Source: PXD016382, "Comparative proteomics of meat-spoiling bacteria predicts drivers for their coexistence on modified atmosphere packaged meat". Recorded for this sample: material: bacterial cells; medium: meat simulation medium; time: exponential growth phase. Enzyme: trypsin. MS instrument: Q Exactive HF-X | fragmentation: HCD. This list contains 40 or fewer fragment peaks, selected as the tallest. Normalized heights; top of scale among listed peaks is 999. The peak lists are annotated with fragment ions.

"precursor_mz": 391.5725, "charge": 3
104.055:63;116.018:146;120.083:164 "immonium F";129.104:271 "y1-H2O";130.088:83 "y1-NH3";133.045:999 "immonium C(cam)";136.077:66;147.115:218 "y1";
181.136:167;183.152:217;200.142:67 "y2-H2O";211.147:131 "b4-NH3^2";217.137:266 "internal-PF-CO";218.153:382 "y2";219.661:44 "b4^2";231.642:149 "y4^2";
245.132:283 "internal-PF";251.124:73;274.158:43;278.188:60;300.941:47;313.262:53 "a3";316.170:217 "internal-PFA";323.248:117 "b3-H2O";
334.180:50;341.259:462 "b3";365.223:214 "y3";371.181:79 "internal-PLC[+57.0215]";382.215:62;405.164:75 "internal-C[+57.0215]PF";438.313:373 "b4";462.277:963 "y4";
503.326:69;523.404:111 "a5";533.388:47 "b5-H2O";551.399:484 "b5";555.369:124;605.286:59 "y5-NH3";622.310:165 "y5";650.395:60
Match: KIVPLC[+57.0215]PFAK
Probability: 99%
Mods: carbamidomethylation on C6
Formula: C56H93N13O12S
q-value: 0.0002
From protein: GNAT family N-acetyltransferase (RAK27_02420, A0AAW9K2H6)
Location: 67-76
Order taken from the database: K1-V3